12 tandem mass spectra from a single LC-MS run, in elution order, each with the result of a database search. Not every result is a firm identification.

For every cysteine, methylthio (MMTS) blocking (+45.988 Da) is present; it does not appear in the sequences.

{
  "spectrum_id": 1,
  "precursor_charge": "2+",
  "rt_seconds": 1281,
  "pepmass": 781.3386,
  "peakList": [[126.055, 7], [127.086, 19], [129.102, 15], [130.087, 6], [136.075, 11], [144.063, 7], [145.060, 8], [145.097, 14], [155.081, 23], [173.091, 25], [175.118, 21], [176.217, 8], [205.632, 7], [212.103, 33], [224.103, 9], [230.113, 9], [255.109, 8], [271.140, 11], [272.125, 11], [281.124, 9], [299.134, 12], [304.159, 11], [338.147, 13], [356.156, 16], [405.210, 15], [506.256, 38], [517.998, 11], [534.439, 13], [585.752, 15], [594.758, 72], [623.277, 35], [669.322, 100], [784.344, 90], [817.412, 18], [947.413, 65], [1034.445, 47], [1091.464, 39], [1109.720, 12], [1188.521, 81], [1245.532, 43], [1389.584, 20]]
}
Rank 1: ATGSGPGSYN(+0.98)YTTER (prob. 0.90)
Ions assigned: 136.075 immonium Y, 145.060 int(GS), 145.097 a2, 155.081 b2-18, 173.091 b2, 175.118 y1, 212.103 b3-18, 230.113 b3, 299.134 b4-18, 304.159 y2, 356.156 b5-18, 405.210 y3, 506.256 y4, 585.752 y10-18^2, 594.758 y10^2, 623.277 y11^2, 669.322 y5, 784.344 y6, 947.413 y7, 1034.445 y8, 1091.464 y9, 1188.521 y10, 1245.532 y11, 1389.584 y13

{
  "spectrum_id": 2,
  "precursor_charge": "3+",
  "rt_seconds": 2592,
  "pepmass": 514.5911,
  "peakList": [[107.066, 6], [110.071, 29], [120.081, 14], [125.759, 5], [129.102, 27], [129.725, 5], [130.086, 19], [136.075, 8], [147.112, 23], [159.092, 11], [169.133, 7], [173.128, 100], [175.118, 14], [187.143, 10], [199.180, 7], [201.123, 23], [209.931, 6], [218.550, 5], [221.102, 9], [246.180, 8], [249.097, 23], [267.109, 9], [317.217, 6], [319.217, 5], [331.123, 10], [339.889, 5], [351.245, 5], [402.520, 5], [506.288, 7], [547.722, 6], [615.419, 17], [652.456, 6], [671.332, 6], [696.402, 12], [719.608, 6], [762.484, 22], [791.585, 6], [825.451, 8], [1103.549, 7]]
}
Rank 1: not identified

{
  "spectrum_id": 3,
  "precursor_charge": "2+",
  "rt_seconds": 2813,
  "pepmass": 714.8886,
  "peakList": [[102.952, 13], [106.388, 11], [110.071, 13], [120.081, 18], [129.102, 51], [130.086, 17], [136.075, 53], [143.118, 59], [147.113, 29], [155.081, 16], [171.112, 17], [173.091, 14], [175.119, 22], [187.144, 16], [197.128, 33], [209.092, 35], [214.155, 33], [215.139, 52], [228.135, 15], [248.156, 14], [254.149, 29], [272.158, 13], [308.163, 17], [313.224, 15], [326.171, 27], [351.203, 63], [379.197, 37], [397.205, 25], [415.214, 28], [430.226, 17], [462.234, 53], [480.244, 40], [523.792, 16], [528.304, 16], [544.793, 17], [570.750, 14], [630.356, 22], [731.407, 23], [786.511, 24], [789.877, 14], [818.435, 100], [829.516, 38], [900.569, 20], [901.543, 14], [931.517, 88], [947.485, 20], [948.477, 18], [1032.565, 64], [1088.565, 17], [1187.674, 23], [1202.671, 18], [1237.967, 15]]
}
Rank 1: EPGLTLSTAQLE(+14.02)R (prob. 0.85) or other (prob. 0.15)
Ions assigned: 175.119 y1, 209.092 b2-18, 254.149 int(GLT-18), 272.158 int(GLT), 379.197 b4-18, 397.205 b4, 480.244 b5-18, 630.356 y5, 731.407 y6, 818.435 y7, 931.517 y8, 1032.565 y9, 1202.671 y11

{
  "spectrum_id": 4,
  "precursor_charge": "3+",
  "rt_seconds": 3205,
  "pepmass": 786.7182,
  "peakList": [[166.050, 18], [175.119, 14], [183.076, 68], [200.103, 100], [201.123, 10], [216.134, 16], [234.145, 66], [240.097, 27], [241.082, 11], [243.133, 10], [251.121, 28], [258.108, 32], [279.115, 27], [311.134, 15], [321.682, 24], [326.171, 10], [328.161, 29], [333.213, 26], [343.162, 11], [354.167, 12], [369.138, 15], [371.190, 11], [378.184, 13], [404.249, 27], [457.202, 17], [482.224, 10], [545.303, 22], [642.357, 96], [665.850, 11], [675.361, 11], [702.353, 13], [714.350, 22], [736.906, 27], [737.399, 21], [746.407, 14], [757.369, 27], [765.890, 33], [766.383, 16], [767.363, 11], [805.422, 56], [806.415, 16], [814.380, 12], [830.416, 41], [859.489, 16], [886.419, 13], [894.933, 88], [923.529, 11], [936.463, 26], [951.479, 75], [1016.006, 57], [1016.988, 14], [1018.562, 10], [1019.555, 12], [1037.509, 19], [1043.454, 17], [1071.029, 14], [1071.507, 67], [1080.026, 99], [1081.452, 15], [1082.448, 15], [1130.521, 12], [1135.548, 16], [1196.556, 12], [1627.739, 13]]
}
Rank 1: AQQELEEAEERADLAE(+14.02)QAVSK (prob. 0.85) or other (prob. 0.15)
Ions assigned: 183.076 b2-17, 200.103 b2, 216.134 y2-18, 234.145 y2, 240.097 int(QE-18), 243.133 int(EL), 258.108 int(QE), 311.134 b3-17, 328.161 b3, 333.213 y3, 343.162 int(AE(+14.02)Q), 371.190 int(QEL), 404.249 y4, 457.202 b4, 665.850 y12^2, 675.361 y6, 746.407 y7, 757.369 y14-17^2, 765.890 y14^2, 830.416 y15^2, 859.489 y8, 886.419 y16-17^2, 894.933 y16^2, 951.479 y17^2, 1016.006 y18^2, 1071.029 y19-18^2, 1071.507 y19-17^2, 1080.026 y19^2, 1135.548 y20-17^2

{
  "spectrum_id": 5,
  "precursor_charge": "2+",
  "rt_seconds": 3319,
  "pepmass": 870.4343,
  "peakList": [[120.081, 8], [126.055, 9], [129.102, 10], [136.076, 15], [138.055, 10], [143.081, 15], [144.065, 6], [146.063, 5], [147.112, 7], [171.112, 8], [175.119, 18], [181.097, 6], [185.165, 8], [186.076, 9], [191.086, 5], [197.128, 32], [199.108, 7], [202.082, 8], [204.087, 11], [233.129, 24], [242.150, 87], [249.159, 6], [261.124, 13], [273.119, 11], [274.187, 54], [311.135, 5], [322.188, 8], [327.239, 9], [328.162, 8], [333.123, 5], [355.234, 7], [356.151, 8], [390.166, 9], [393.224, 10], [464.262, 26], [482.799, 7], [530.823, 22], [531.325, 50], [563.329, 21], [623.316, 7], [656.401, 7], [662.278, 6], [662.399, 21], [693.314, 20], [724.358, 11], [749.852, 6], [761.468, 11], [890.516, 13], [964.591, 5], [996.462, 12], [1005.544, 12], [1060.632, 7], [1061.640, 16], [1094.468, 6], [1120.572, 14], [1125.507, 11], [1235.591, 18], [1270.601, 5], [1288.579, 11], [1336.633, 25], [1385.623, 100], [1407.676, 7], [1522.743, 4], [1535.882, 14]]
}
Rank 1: AAVIPYEEE(+14.02)TSFDVR (prob. 0.45) or AAVIPYEE(+14.02)ETSFDVR (prob. 0.45)
The fragments leave the site open.
Ions assigned, taking the likeliest candidate: 120.081 immonium F, 136.076 immonium Y, 143.081 b2, 171.112 int(AV), 175.119 y1, 233.129 int(PY-28), 242.150 b3, 261.124 int(PY), 274.187 y2, 327.239 a4, 355.234 b4, 390.166 int(PYE), 623.316 y5, 693.314 y11^2, 724.358 y6, 749.852 y12^2, 996.462 y8, 1125.507 y9, 1288.579 y10, 1385.623 y11

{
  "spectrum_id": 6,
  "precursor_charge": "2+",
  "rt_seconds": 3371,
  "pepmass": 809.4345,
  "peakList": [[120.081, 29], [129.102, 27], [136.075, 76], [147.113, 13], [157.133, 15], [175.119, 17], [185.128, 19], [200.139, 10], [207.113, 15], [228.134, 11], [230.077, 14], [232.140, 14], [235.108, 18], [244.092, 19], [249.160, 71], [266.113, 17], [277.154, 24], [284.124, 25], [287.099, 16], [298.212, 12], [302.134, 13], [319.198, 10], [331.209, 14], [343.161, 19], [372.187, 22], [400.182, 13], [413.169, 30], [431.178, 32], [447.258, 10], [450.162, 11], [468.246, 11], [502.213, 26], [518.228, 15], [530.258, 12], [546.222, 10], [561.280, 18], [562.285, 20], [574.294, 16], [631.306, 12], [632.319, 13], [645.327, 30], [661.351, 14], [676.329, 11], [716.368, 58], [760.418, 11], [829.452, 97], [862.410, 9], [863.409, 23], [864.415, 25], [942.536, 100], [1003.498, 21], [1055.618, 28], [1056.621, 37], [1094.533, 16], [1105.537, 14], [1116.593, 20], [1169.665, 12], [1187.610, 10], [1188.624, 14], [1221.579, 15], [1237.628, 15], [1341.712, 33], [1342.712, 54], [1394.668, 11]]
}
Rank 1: LYGN(+0.98)NIILAANEVGR (prob. 0.95)
Ions assigned: 136.075 immonium Y, 157.133 int(LA-28), 175.119 y1, 185.128 int(LA), 200.139 int(NI-28), 228.134 int(NI), 230.077 int(N(+0.98)N), 232.140 y2, 244.092 int(NE), 249.160 a2, 277.154 b2, 287.099 int(GN(+0.98)N), 298.212 int(ILA), 331.209 y3, 343.161 int(N(+0.98)NI), 400.182 int(GN(+0.98)NI), 450.162 int(YGN(+0.98)N), 546.222 b5-17, 574.294 y5, 645.327 y6, 676.329 b6, 716.368 y7, 829.452 y8, 942.536 y9, 1055.618 y10, 1056.621 y10 M+1, 1169.665 y11, 1341.712 y13, 1342.712 y13 M+1

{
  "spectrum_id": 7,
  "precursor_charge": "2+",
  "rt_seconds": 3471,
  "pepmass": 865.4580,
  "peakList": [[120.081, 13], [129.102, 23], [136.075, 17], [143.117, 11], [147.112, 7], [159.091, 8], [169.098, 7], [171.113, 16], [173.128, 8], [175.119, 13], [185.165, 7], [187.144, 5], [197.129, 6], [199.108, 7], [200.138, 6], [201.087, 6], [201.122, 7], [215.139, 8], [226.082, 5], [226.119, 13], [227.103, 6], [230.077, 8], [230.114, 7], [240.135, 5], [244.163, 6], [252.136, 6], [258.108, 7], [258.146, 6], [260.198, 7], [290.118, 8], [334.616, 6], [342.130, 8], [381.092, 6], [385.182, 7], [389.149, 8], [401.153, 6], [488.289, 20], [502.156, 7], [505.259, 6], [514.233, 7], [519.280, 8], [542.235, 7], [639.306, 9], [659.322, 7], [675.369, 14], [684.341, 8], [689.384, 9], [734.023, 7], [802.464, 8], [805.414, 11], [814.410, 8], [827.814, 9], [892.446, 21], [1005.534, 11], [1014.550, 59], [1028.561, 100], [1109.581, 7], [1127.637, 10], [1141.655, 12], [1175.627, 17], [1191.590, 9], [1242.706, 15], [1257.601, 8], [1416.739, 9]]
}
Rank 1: VAEGMTLPE(+14.02)LGLTQEK (prob. 0.40) or VAEGMTLPELGLTQE(+14.02)K (prob. 0.20) or other (prob. 0.40)
The fragments leave the site open.
Ions assigned, taking the likeliest candidate: 129.102 y1-18, 143.117 a2, 147.112 y1, 171.113 b2, 258.108 int(AEG), 258.146 y2-18, 290.118 int(GMT), 389.149 int(AEGM), 505.259 y4, 675.369 y6, 684.341 b7-18, 1028.561 y9, 1141.655 y10, 1242.706 y11

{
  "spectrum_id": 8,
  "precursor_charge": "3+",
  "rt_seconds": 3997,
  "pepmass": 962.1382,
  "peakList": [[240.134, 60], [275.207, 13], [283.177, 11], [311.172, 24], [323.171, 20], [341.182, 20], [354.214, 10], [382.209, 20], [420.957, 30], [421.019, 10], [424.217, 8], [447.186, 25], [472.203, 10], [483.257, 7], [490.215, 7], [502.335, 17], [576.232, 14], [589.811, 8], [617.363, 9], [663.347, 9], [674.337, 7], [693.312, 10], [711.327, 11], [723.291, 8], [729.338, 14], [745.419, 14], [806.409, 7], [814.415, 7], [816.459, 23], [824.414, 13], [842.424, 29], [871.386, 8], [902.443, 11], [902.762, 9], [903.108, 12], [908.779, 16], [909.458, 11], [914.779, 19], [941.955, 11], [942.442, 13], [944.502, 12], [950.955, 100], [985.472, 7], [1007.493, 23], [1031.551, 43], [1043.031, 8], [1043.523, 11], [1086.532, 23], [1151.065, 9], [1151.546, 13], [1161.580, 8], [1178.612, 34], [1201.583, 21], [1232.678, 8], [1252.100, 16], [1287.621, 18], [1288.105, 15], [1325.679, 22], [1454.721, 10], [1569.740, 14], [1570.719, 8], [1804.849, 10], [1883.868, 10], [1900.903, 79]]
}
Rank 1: AAPAATTESALPSFDEFFSQAQDNIKK (prob. 0.99)
Ions assigned: 240.134 b3, 275.207 y2, 283.177 a4, 311.172 b4, 341.182 int(PAAT), 354.214 a5, 382.209 b5, 447.186 int(PSFD), 483.257 b6, 502.335 y4, 576.232 int(PSFDE), 589.811 y10^2, 617.363 y5, 663.347 y11^2, 745.419 y6, 816.459 y7, 902.443 y15^2, 914.779 y25^3, 941.955 y16-18^2, 942.442 y16-17^2, 944.502 y8, 950.955 y16^2, 1007.493 y17^2, 1031.551 y9, 1043.031 y18^2, 1043.523 y18^2 M+1, 1086.532 y19^2, 1151.065 y20^2, 1161.580 y10-17, 1178.612 y10, 1201.583 y21^2, 1252.100 y22^2, 1287.621 y23^2, 1325.679 y11, 1454.721 y12, 1569.740 y13, 1883.868 y16-17, 1900.903 y16

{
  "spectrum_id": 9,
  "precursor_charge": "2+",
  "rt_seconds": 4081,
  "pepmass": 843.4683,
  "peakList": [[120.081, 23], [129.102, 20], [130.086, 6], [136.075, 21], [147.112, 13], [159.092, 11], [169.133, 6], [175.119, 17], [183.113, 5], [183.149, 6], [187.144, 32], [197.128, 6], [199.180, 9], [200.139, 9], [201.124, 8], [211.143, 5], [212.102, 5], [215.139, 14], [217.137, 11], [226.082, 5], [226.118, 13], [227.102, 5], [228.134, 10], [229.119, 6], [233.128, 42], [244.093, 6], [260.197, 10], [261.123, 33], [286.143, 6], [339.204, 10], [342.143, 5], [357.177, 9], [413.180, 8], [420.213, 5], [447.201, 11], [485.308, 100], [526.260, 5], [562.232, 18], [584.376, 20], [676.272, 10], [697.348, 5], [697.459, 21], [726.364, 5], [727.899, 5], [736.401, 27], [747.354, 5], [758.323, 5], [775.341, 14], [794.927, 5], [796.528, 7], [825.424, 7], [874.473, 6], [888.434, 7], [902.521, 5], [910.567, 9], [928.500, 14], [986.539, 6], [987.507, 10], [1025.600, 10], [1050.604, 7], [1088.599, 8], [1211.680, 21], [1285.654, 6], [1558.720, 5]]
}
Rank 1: TLPYWN(+0.98)NVIVPQLK (prob. 0.90) or TLPYWNN(+0.98)VIVPQLK (prob. 0.05)
The fragments leave the site open.
Ions assigned, taking the likeliest candidate: 129.102 y1-18, 130.086 y1-17, 136.075 immonium Y, 147.112 y1, 159.092 immonium W, 183.149 int(LP-28), 187.144 a2, 197.128 b2-18, 211.143 int(LP), 215.139 b2, 226.118 int(PQ), 233.128 int(PY-28), 260.197 y2, 261.123 int(PY), 339.204 int(PQL), 447.201 int(PYW), 485.308 y4, 562.232 int(PYWN(+0.98)), 584.376 y5, 676.272 int(PYWN(+0.98)N), 697.459 y6, 736.401 y12^2, 775.341 int(PYWN(+0.98)NV), 796.528 y7, 910.567 y8, 1025.600 y9, 1211.680 y10

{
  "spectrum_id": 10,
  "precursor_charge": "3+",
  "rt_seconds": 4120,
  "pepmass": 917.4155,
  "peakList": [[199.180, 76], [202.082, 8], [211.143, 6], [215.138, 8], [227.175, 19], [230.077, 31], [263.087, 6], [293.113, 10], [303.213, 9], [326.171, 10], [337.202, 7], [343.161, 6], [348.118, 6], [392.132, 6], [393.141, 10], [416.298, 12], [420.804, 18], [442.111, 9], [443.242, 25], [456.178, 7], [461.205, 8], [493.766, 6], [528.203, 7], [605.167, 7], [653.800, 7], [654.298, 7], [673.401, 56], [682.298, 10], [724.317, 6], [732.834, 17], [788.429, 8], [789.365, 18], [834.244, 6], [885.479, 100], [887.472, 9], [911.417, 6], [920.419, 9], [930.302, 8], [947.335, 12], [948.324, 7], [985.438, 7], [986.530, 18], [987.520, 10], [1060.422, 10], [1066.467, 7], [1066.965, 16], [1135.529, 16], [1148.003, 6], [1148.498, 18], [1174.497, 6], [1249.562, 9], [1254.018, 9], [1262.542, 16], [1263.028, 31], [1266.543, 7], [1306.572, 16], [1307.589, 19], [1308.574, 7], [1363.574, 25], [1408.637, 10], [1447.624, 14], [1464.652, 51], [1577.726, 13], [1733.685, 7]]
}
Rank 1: LLNN(+0.98)YYECLIGTGNCTPDGAELKR (prob. 0.50) or LLN(+0.98)NYYECLIGTGNCTPDGAELKR (prob. 0.40)
The fragments leave the site open.
Ions assigned, taking the likeliest candidate: 199.180 a2, 202.082 int(NN(+0.98)-28), 227.175 b2, 230.077 int(NN(+0.98)), 263.087 int(CL), 293.113 int(YE), 303.213 y2, 337.202 y6^2, 343.161 int(LNN(+0.98)), 392.132 int(ECL), 393.141 int(NN(+0.98)Y), 416.298 y3, 442.111 int(YEC), 443.242 y8^2, 456.178 int(YYE), 493.766 y9^2, 653.800 y12^2, 654.298 y12^2 M+1, 673.401 y6, 724.317 y14-17^2, 732.834 y14^2, 788.429 y7, 789.365 y15^2, 885.479 y8, 911.417 b7, 920.419 y17^2, 986.530 y9, 1060.422 b8, 1066.467 y19^2, 1066.965 y19^2 M+1, 1135.529 y10, 1148.003 y20^2, 1249.562 y11, 1254.018 y22-17^2, 1262.542 y22^2, 1306.572 y12, 1447.624 y14-17, 1464.652 y14, 1577.726 y15

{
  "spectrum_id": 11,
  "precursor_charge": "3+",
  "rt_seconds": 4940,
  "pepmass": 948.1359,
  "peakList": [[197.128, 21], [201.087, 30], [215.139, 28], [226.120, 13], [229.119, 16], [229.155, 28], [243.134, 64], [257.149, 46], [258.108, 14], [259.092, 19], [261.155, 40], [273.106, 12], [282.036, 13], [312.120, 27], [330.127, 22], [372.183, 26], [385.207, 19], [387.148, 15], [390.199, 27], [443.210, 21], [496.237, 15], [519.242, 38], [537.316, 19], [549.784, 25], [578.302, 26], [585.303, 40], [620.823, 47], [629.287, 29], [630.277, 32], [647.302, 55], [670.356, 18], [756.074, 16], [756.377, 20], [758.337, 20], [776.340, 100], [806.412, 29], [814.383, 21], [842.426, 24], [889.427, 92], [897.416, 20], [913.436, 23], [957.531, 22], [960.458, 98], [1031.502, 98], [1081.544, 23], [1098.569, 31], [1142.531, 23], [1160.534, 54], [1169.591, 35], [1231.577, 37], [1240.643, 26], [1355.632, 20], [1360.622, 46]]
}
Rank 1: LE(+14.02)VEKDELQAALEEAEAALEQEENK (prob. 0.25) or LEVE(+14.02)KDELQAALEEAEAALEQEENK (prob. 0.25) or LEVEKDE(+14.02)LQAALEEAEAALEQEENK (prob. 0.25) or LEVEKD(+14.02)ELQAALEEAEAALEQEENK (prob. 0.10) or other (prob. 0.15)
The fragments leave the site open.
Ions assigned, taking the likeliest candidate: 201.087 int(EA), 215.139 int(E(+14.02)V-28), 229.119 int(VE), 229.155 a2, 243.134 int(E(+14.02)V), 257.149 b2, 258.108 int(EQ), 259.092 int(EE), 261.155 y2, 312.120 int(EEA-18), 330.127 int(EEA), 372.183 y3-18, 385.207 int(AALE), 387.148 int(EQE), 390.199 y3, 443.210 int(ALEE), 519.242 y4, 549.784 b9^2, 585.303 b10^2, 620.823 b11^2, 629.287 y5-18, 630.277 y5-17, 647.302 y5, 758.337 y6-18, 776.340 y6, 806.412 b14^2, 889.427 y7, 960.458 y8, 1031.502 y9, 1081.544 b9-17, 1098.569 b9, 1142.531 y10-18, 1160.534 y10, 1169.591 b10, 1231.577 y11, 1240.643 b11, 1360.622 y12

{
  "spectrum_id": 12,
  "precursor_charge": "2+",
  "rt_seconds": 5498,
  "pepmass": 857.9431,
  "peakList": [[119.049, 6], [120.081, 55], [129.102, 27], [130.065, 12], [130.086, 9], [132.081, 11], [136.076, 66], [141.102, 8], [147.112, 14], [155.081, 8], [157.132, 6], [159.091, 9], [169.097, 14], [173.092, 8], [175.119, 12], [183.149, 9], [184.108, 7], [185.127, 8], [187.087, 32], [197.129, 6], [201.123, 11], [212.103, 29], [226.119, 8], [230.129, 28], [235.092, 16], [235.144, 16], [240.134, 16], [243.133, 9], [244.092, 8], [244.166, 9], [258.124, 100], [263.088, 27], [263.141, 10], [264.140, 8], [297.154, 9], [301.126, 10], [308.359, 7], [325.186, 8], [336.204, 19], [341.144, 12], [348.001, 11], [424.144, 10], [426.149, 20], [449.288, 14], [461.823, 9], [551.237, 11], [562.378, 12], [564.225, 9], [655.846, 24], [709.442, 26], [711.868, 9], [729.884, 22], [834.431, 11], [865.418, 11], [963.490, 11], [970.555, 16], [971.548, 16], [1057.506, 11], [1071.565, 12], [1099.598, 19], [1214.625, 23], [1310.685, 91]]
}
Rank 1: AWFPNENFFIIFR(+14.02) (prob. 0.45) or other (prob. 0.55)
Ions assigned: 120.081 immonium F, 159.091 immonium W, 230.129 a2, 258.124 b2, 336.204 y2, 341.144 int(PNE), 449.288 y3, 562.378 y4, 655.846 y10^2, 709.442 y5, 970.555 y7, 1099.598 y8, 1310.685 y10

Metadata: organism=Diaphorina citri. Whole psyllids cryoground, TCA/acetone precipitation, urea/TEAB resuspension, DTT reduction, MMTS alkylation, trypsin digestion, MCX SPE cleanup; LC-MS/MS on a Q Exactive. Digest: trypsin. The instrument was Q Exactive.